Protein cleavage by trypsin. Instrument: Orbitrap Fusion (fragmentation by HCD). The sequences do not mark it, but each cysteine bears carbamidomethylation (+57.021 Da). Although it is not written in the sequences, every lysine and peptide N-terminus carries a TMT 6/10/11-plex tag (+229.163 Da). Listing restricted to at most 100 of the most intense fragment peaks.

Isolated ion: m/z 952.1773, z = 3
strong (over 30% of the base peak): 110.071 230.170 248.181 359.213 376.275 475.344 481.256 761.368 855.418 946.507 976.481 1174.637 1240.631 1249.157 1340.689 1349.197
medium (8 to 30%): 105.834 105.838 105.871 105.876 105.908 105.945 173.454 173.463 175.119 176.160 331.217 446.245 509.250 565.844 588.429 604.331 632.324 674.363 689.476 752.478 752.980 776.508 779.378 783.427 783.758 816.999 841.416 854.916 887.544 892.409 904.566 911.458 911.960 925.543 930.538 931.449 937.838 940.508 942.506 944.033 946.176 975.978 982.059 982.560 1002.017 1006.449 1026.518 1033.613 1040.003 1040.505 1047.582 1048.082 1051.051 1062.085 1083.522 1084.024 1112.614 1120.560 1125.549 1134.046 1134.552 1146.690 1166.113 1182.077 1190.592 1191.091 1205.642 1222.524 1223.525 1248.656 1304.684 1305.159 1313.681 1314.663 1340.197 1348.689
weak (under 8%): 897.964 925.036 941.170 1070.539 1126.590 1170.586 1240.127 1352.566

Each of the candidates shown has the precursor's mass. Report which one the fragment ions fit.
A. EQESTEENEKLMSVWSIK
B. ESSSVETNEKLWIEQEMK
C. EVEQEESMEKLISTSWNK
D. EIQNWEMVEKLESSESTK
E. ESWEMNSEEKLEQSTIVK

E fits best. Number of matched b and y ions: 4 for A, 5 for B, 4 for C, 4 for D and 29 for E.

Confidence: 99%
Peaks accounted for: 230.17 (whole tag), 331.22 (a1), 359.21 (b1), 376.28 (y1), 446.25 (b2), 475.34 (y2), 588.43 (y3), 604.33 (a3), 632.32 (b3), 689.48 (y4), 752.48 (y9++), 752.98 (y9++ M+1), 761.37 (b4), 776.51 (y5), 817.00 (y10++), 854.92 (b10++), 855.42 (b10++ M+1), 887.54 (y6-NH3), 892.41 (b5), 904.57 (y6), 911.46 (b11++), 911.96 (b11++ M+1), 925.04 (y12++), 925.54 (y12++ M+1), 946.18 (p-H2O+++), 946.51 (p-NH3+++), 975.98 (b12++), 976.48 (b12++ M+1), 982.06 (y13++), 982.56 (y13++ M+1), 1006.45 (b6), 1033.61 (y7), 1040.00 (b13++), 1040.51 (b13++ M+1), 1047.58 (y14++), 1048.08 (y14++ M+1), 1083.52 (b14++), 1084.02 (b14++ M+1), 1134.05 (b15++), 1134.55 (b15++ M+1), 1146.69 (y8), 1182.08 (b16-NH3++), 1190.59 (b16++), 1222.52 (b8), 1223.53 (b8 M+1), 1240.13 (b17++), 1248.66 (y17++)